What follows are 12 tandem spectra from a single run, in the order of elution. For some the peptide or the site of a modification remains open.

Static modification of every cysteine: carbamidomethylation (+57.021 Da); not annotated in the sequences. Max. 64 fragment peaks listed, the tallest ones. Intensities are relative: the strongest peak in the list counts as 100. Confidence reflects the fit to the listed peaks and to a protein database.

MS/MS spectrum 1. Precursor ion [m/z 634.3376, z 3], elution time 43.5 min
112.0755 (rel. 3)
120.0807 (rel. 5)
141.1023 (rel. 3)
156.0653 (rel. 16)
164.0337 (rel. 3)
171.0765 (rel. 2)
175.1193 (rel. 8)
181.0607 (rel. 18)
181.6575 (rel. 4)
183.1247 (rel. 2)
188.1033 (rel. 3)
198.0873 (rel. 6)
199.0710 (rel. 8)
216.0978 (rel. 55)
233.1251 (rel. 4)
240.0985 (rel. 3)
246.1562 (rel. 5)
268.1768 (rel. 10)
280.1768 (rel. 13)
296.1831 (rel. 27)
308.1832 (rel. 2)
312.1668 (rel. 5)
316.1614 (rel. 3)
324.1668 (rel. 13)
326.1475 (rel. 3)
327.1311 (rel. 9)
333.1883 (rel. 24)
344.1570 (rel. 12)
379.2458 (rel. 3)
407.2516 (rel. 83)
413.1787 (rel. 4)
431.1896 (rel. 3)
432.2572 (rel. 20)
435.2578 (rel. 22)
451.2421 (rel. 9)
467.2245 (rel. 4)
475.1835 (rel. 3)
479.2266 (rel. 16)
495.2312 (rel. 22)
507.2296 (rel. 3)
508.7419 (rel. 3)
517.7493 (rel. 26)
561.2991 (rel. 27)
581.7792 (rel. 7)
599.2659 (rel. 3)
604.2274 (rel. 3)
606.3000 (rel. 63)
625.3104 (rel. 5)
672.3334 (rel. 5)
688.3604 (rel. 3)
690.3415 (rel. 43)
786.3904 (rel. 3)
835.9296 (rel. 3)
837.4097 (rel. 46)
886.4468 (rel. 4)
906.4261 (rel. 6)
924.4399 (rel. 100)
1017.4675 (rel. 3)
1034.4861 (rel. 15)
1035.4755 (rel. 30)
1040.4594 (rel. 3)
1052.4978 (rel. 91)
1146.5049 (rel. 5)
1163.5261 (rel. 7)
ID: KTVTEEYPERPGPVAAR via the M+1 peak (low)
Measured neutral mass: 1899.991 Da (M+1 peak)
Assignments: 175.1193 (y1), 246.1562 (y2), 786.3904 (y14(2+)), 835.9296 (y15(2+)), 886.4468 (y16(2+)), 688.3604 (b6)

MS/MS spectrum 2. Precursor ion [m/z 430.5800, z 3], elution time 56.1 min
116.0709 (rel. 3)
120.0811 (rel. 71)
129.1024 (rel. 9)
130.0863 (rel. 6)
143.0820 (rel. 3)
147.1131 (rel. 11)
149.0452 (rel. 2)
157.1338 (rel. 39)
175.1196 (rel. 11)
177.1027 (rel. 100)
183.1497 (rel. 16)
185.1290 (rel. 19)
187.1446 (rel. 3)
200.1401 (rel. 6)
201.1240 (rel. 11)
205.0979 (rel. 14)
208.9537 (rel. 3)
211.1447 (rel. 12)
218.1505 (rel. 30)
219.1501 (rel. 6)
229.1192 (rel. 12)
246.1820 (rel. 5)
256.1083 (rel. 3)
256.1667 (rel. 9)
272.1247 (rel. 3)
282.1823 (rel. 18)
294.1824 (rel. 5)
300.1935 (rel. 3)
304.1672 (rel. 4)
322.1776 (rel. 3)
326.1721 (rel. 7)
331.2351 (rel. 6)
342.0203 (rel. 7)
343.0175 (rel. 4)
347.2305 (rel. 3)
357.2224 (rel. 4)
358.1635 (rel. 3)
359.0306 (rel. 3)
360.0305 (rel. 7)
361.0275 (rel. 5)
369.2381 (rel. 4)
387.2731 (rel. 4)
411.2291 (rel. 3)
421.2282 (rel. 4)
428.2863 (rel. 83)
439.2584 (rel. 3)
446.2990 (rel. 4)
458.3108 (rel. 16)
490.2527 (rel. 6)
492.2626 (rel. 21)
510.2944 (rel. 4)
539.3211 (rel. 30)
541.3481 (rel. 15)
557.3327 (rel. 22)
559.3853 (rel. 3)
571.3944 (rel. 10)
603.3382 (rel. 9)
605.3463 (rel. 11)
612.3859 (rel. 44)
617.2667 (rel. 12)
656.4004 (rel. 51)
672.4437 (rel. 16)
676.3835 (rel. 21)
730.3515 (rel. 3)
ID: RSGGSGDLLVTVK via the M+1 peak (fairly high)
Backbone bonds with an ion: 6 of 12 | Protein match: Chaperone protein DnaJ 1 (dnaJ1, P9WNV9) | Location: 346-358 | Measured neutral mass: 1288.718 Da (M+1 peak) | Residues whose order the peaks leave open: R1-D7
Assignments: 147.1131 (y1), 246.1820 (y2), 347.2305 (y3), 446.2990 (y4), 559.3853 (y5), 617.2667 (b7), 730.3515 (b8), 129.1024 (y1-18), 130.0863 (y1-17), 428.2863 (y4-18)

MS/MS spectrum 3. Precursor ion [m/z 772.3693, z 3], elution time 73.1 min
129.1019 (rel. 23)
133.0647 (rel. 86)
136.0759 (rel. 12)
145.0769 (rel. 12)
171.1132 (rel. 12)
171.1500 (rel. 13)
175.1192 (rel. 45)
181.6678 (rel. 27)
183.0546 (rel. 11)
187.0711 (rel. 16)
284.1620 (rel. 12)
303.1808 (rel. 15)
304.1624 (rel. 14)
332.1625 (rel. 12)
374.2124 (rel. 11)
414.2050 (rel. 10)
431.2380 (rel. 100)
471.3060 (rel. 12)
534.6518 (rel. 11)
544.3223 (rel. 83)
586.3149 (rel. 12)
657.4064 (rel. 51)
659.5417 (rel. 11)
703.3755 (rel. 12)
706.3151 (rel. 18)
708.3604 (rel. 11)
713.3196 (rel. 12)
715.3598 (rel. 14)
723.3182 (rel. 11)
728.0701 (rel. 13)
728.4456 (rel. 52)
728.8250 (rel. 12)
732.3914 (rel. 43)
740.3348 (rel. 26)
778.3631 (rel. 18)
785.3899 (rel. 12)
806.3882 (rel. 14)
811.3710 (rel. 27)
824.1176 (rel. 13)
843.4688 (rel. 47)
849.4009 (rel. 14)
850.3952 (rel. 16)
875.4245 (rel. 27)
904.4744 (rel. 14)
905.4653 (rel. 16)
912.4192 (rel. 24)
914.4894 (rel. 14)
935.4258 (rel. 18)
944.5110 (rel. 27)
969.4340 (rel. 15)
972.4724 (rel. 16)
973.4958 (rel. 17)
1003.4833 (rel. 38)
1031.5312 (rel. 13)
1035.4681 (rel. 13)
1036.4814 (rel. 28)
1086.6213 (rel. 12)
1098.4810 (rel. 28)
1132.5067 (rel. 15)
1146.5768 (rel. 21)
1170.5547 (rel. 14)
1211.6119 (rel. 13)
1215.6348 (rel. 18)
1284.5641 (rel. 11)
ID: W(+31.99)LAEHAATGEADSTDALIGAQR (fairly high)
Backbone bonds with an ion: 17 of 21 | Protein match: Thioredoxin reductase (trxB, P9WHH1) | Location: 314-335 | Measured neutral mass: 2314.086 Da | Residues whose order the peaks leave open: W1-L2, A3-A6
Assignments: 175.1192 (y1), 303.1808 (y2), 374.2124 (y3), 431.2380 (y4), 544.3223 (y5), 657.4064 (y6), 728.4456 (y7), 843.4688 (y8), 944.5110 (y9), 1031.5312 (y10), 1146.5768 (y11), 332.1625 (b2), 740.3348 (b6), 811.3710 (b7), 912.4192 (b8), 969.4340 (b9), 1098.4810 (b10), 1284.5641 (b12), 414.2050 (y4-17), 304.1624 (a2), 171.1132 (int(IG)), 187.0711 (int(GE))

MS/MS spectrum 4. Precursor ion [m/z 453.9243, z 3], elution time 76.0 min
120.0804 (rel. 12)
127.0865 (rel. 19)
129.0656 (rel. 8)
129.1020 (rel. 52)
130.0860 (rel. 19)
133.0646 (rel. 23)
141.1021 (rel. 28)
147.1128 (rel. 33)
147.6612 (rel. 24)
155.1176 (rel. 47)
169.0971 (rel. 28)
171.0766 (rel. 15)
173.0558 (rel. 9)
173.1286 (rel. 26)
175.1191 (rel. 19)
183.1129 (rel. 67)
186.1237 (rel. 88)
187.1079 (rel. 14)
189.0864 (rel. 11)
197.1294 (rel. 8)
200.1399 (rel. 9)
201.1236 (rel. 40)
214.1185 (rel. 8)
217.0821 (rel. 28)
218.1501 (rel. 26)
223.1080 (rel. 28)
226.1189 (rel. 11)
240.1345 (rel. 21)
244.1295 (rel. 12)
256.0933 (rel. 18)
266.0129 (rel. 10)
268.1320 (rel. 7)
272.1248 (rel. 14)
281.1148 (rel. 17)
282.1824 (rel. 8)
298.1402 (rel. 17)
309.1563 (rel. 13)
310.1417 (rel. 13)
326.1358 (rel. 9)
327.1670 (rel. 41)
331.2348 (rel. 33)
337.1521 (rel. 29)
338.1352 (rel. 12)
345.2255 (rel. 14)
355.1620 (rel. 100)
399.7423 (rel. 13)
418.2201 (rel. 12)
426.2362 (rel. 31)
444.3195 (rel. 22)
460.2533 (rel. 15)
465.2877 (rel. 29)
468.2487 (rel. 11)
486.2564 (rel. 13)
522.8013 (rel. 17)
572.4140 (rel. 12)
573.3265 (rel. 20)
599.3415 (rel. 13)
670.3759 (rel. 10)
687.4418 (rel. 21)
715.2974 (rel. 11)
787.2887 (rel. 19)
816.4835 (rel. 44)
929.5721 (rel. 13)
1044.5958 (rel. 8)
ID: NVTDIEDKILAK via the M+1 peak (high)
Backbone bonds with an ion: 10 of 11 | Protein match: Cysteine--tRNA ligase (cysS, P9WFW1) | Location: 71-82 | Measured neutral mass: 1358.751 Da (M+1 peak) | Residues whose order the peaks leave open: N1-V2
Assignments: 147.1128 (y1), 218.1501 (y2), 331.2348 (y3), 444.3195 (y4), 572.4140 (y5), 687.4418 (y6), 816.4835 (y7), 929.5721 (y8), 465.2877 (y8(2+)), 1044.5958 (y9), 522.8013 (y9(2+)), 573.3265 (y10(2+)), 214.1185 (b2), 129.1020 (y1-18), 130.0860 (y1-17), 200.1399 (y2-18), 201.1236 (y2-17), 399.7423 (y7-18(2+)), 298.1402 (b3-17), 186.1237 (a2), 486.2564 (int(IEDK))

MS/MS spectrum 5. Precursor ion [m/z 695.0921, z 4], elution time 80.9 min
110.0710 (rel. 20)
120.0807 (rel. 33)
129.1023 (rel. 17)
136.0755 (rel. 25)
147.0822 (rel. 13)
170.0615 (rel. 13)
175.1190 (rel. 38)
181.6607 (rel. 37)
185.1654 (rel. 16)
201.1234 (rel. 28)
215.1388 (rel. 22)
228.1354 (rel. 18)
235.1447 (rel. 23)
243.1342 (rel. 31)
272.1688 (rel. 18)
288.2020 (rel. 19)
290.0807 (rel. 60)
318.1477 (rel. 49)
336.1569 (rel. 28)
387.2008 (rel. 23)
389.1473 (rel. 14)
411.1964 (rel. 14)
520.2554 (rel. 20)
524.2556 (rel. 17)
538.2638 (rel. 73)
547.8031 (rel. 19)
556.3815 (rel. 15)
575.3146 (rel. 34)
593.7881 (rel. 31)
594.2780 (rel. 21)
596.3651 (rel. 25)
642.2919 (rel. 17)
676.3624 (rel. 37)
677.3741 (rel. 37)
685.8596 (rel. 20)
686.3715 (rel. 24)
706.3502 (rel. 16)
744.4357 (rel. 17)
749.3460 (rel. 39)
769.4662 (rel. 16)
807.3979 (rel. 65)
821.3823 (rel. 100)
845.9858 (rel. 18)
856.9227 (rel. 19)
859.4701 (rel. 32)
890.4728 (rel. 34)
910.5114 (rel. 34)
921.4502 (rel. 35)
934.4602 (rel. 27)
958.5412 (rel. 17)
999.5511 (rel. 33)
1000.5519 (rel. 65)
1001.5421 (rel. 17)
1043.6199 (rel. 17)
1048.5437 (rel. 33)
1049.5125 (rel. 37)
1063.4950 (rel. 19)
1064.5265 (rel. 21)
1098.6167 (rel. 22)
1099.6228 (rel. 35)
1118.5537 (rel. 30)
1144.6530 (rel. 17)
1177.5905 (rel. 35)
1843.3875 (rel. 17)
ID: HTIADPADIEVVQAEHQNMTSAELR via the M+2 peak (high)
Backbone bonds with an ion: 13 of 24 | Protein match: Trehalose-2-sulfate acyltransferase PapA2 (papA2, P9WIK7) | Location: 109-133 | Measured neutral mass: 2776.339 Da (M+2 peak) | Residues whose order the peaks leave open: H1-D5, P6-A7, V11-E15, S21-E23
Assignments: 175.1190 (y1), 288.2020 (y2), 575.3146 (y5), 676.3624 (y6), 807.3979 (y7), 921.4502 (y8), 1049.5125 (y9), 593.7881 (y10(2+)), 856.9227 (y15(2+)), 538.2638 (b5), 706.3502 (b7), 821.3823 (b8), 411.1964 (b8(2+)), 934.4602 (b9), 1063.4950 (b10), 749.3460 (y13-17(2+)), 520.2554 (b5-18), 110.0710 (immonium H)

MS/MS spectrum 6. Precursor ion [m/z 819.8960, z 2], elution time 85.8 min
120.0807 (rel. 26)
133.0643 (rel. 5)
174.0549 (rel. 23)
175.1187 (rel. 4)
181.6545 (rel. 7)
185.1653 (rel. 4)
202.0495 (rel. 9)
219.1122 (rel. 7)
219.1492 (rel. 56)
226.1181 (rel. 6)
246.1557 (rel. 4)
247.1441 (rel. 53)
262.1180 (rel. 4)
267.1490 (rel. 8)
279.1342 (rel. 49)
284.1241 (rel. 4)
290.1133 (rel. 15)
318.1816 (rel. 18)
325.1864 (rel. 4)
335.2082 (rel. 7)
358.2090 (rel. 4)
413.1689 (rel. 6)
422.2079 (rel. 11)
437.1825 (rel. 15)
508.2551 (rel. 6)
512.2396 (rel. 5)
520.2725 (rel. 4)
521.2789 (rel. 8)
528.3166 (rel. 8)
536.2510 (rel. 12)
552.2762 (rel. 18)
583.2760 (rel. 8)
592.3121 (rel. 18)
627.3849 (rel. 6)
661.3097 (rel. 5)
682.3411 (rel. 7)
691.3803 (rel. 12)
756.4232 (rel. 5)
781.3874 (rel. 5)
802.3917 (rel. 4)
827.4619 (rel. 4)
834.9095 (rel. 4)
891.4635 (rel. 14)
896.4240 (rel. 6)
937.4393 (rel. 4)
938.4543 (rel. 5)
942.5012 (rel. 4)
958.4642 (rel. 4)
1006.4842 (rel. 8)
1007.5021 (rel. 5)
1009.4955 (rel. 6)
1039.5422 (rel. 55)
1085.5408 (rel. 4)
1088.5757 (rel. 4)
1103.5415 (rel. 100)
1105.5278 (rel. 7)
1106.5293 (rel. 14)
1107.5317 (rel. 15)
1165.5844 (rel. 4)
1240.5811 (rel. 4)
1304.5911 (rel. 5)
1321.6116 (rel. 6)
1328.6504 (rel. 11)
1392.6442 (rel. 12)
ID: VFAW(+31.99)PDAEVAVM(+15.99)GAK (fairly high)
Backbone bonds with an ion: 9 of 14 | Protein match: Biotin-dependent acetyl-/propionyl-coenzyme A carboxylase beta6 subunit (accD6, P9WQH5) | Location: 381-395 | Measured neutral mass: 1637.777 Da | Residues whose order the peaks leave open: V1-F2, A7-E8, M12-K15
Assignments: 422.2079 (y4), 521.2789 (y5), 592.3121 (y6), 691.3803 (y7), 891.4635 (y9), 1006.4842 (y10), 1103.5415 (y11), 552.2762 (y11(2+)), 1321.6116 (y12), 661.3097 (y12(2+)), 1392.6442 (y13), 247.1441 (b2), 318.1816 (b3), 536.2510 (b4), 358.2090 (y4-64), 528.3166 (y6-64), 627.3849 (y7-64), 756.4232 (y8-64), 827.4619 (y9-64), 1039.5422 (y11-64), 1085.5408 (y11-18), 520.2725 (y11-64(2+)), 1304.5911 (y12-17), 1328.6504 (y13-64), 219.1492 (a2), 508.2551 (a4), 219.1122 (int(FA)), 262.1180 (int(AW(+31.99)-28)), 284.1241 (int(PDA)), 290.1133 (int(AW(+31.99))), 413.1689 (int(PDAE)), 437.1825 (int(FAW(+31.99))), 512.2396 (int(PDAEV)), 583.2760 (int(PDAEVA)), 120.0807 (immonium F)

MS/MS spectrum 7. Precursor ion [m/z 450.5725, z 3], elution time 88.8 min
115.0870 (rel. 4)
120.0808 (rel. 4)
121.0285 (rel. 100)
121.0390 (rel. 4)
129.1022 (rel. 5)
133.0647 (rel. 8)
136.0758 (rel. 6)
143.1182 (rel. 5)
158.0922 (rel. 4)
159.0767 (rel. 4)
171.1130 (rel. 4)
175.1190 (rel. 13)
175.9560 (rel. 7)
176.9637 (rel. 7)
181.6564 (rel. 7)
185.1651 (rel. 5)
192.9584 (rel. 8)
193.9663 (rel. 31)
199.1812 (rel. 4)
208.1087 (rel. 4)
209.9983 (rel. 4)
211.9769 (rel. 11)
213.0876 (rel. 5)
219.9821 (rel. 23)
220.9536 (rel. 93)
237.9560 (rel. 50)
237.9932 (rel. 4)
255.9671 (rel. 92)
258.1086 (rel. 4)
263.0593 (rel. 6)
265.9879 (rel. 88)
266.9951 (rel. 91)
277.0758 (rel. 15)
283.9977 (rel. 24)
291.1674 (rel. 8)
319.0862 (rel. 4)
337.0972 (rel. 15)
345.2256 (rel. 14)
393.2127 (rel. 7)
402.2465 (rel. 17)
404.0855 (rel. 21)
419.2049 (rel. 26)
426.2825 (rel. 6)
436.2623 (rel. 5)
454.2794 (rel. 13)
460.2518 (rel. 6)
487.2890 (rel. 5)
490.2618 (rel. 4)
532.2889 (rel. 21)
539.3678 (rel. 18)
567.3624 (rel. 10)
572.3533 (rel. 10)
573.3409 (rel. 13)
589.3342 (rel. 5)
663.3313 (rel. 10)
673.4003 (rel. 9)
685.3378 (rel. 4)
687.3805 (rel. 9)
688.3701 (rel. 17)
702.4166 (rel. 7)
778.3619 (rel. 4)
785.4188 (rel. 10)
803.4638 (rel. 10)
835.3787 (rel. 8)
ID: RFDLMN(+0.98)GIQVR (fairly high)
Backbone bonds with an ion: 7 of 10 | Protein match: Possible iron-regulated short-chain dehydrogenase/reductase (Rv3224, O05842) | Location: 112-122 | Measured neutral mass: 1348.696 Da | Residues whose order the peaks leave open: R1-D3, Q9-V10
Assignments: 175.1190 (y1), 402.2465 (y3), 572.3533 (y5), 687.3805 (y6), 419.2049 (b3), 532.2889 (b4), 663.3313 (b5), 778.3619 (b6), 835.3787 (b7), 158.0922 (y1-17), 120.0808 (immonium F)

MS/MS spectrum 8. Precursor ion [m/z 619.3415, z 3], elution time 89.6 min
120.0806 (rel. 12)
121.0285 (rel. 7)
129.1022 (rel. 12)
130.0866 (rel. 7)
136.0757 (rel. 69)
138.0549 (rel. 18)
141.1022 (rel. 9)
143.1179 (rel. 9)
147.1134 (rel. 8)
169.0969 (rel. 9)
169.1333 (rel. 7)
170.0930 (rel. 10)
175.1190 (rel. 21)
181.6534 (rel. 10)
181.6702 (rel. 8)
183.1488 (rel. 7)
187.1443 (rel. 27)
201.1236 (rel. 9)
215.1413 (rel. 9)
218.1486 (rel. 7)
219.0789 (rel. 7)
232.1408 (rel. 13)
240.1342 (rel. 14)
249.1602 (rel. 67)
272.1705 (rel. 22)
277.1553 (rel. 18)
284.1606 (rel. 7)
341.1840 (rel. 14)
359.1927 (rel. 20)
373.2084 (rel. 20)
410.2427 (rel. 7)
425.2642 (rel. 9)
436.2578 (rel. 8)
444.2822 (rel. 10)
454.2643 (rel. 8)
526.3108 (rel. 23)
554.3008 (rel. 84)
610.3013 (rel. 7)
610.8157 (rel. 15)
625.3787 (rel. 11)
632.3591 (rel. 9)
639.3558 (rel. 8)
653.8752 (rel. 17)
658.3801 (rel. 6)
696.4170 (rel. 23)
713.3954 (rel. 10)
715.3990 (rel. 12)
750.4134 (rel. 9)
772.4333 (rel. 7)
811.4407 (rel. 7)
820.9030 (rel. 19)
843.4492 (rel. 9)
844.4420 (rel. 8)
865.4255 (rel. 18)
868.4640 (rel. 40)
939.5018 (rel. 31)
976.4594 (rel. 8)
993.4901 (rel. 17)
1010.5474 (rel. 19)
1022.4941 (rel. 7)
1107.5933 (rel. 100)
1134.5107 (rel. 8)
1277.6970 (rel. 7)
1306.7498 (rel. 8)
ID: YLSTLGLPAAGDAVTLHR via the M+1 peak (high)
Backbone bonds with an ion: 12 of 17 | Protein match: Serine protease (Rv1043c, P96358) | Location: 50-67 | Measured neutral mass: 1855.003 Da (M+1 peak) | Residues whose order the peaks leave open: Y1-L2, S3-L5, G6-L7, L16-H17
Assignments: 175.1190 (y1), 425.2642 (y3), 526.3108 (y4), 625.3787 (y5), 696.4170 (y6), 811.4407 (y7), 868.4640 (y8), 939.5018 (y9), 1010.5474 (y10), 1107.5933 (y11), 554.3008 (y11(2+)), 1277.6970 (y13), 639.3558 (y13(2+)), 277.1553 (b2), 249.1602 (a2), 141.1022 (int(PA-28)), 169.0969 (int(PA)), 187.1443 (int(TL-28)), 201.1236 (int(LS)), 215.1413 (int(TL)), 240.1342 (int(PAA)), 359.1927 (int(STLG)), 136.0757 (immonium Y)

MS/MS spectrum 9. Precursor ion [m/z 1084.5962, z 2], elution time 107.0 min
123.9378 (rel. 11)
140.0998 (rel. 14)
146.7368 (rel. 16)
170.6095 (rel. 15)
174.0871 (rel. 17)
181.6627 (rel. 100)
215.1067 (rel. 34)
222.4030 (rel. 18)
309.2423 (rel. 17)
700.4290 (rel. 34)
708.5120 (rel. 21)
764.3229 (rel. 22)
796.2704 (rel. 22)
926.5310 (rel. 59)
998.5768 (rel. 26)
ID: GAADITVLCVVAAPEGIAALQK via the M+1 peak (low)
Measured neutral mass: 2167.178 Da (M+1 peak)
Assignments: 700.4290 (y7), 926.5310 (y9)

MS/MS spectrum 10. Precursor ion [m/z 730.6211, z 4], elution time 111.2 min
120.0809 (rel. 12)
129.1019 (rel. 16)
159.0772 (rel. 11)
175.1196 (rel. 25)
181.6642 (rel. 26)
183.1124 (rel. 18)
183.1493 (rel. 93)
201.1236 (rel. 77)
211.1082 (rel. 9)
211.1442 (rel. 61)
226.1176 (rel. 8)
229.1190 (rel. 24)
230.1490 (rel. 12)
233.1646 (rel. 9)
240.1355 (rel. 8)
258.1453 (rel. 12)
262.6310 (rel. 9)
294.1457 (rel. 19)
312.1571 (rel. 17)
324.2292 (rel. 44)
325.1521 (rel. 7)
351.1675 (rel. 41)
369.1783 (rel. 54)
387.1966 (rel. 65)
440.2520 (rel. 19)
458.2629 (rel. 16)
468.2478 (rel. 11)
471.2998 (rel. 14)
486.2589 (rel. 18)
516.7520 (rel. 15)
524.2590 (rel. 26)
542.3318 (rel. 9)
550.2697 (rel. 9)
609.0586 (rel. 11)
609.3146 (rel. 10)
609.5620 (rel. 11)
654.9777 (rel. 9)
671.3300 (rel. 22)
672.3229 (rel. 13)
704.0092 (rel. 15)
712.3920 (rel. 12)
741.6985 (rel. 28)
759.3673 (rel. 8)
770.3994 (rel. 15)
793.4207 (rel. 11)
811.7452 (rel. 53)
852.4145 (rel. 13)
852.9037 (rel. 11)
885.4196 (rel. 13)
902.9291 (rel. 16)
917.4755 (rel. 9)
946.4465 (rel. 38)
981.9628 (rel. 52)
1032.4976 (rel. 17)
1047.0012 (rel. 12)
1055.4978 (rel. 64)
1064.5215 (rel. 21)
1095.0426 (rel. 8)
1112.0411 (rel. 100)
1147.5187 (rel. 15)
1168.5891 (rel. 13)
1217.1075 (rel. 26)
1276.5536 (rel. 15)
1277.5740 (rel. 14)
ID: EVTGVPILFASTGEKLEDFDVFHPDR via the M+1 peak (high)
Backbone bonds with an ion: 19 of 25 | Protein match: Signal recognition particle protein (ffh, P9WGD7) | Location: 270-295 | Measured neutral mass: 2918.455 Da (M+1 peak) | Residues whose order the peaks leave open: E1-V2, T3-V5, G13-E14, K15-L16, P24-D25
Assignments: 175.1196 (y1), 387.1966 (y3), 524.2590 (y4), 262.6310 (y4(2+)), 671.3300 (y5), 770.3994 (y6), 885.4196 (y7), 1032.4976 (y8), 516.7520 (y8(2+)), 1147.5187 (y9), 1276.5536 (y10), 759.3673 (y12(2+)), 852.4145 (y14(2+)), 902.9291 (y15(2+)), 946.4465 (y16(2+)), 981.9628 (y17(2+)), 654.9777 (y17(3+)), 1055.4978 (y18(2+)), 704.0092 (y18(3+)), 1112.0411 (y19(2+)), 741.6985 (y19(3+)), 1168.5891 (y20(2+)), 1217.1075 (y21(2+)), 811.7452 (y21(3+)), 229.1190 (b2), 486.2589 (b5), 1047.0012 (y18-17(2+)), 211.1082 (b2-18), 312.1571 (b3-18), 369.1783 (b4-18), 468.2478 (b5-18), 201.1236 (a2), 458.2629 (a5), 159.0772 (int(TG)), 183.1493 (int(PI-28)), 211.1442 (int(PI)), 230.1490 (int(EK-28)), 240.1355 (int(EK-18)), 258.1453 (int(EK)), 324.2292 (int(PIL)), 471.2998 (int(PILF)), 542.3318 (int(PILFA)), 120.0809 (immonium F)

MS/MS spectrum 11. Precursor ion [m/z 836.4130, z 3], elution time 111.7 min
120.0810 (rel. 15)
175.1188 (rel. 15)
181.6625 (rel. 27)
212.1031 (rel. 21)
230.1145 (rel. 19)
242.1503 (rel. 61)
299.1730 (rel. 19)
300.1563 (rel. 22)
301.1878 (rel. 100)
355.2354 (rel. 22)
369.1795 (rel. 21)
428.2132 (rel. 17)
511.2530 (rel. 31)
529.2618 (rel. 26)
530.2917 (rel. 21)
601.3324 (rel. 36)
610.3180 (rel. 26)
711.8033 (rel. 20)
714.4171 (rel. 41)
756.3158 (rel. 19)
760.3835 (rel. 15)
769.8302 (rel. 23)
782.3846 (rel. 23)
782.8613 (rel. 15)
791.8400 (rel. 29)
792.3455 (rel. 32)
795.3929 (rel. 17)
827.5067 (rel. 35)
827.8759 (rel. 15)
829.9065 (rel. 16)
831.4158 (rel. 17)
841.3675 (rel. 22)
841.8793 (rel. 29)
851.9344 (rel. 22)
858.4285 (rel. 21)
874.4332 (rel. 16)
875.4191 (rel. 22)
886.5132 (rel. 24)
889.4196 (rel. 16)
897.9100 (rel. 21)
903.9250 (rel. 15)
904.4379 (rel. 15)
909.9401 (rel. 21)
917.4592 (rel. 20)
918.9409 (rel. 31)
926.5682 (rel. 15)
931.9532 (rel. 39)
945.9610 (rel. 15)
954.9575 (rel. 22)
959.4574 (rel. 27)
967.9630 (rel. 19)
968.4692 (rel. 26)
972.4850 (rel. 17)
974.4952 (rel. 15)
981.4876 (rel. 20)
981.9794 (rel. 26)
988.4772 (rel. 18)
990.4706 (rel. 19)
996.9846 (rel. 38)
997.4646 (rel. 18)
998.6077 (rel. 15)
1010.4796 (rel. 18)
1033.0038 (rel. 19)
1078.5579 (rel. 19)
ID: PYSAHASGTAWAEGAAM(+15.99)FLLQRR (very low) / ADPVGHQVTYTVTTTSDLM(+15.99)ANIR via the M+1 peak (very low)
The evidence is split between these peptides.
Measured neutral mass: 2506.217 Da
Assignments, assuming the first: 175.1188 (y1), 931.9532 (y17-18(2+)), 967.9630 (y18-17(2+)), 120.0810 (immonium F), 968.4692 (y18-17(2+) M+1)

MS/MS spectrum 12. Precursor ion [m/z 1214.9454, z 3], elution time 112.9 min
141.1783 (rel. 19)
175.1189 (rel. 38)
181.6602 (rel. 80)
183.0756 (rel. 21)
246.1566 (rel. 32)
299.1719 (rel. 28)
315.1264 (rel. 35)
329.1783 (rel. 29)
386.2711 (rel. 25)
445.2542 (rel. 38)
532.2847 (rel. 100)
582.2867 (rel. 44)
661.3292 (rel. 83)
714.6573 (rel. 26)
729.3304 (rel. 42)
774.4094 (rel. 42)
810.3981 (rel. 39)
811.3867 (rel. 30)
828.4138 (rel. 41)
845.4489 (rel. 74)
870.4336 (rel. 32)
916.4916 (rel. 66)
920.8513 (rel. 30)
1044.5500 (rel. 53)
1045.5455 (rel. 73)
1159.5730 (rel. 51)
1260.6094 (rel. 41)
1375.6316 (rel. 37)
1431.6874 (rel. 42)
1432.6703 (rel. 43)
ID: EATLNAEVIDLQNTLNALQASGNTDQAALESAQAR via the M+2 peak (fairly high)
Backbone bonds with an ion: 14 of 34 | Protein match: UPF0749 protein Rv1825 (Rv1825, P9WFG3) | Location: 116-150 | Measured neutral mass: 3641.814 Da (M+2 peak) | Residues whose order the peaks leave open: E1-E7, I9-S21, G22-N23, A32-Q33
Assignments: 175.1189 (y1), 246.1566 (y2), 445.2542 (y4), 532.2847 (y5), 661.3292 (y6), 774.4094 (y7), 845.4489 (y8), 916.4916 (y9), 1044.5500 (y10), 1159.5730 (y11), 1260.6094 (y12), 1431.6874 (y14), 729.3304 (b7), 828.4138 (b8), 183.0756 (b2-18), 582.2867 (b6-18), 810.3981 (b8-18), 811.3867 (b8-17), 299.1719 (int(LNA)), 1045.5455 (y10 M+1)

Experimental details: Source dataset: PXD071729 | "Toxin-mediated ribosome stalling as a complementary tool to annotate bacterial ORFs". organism=Mycobacterium tuberculosis H37Rv. Digested with trypsin. Tandem mass spectra were obtained on Orbitrap Eclipse.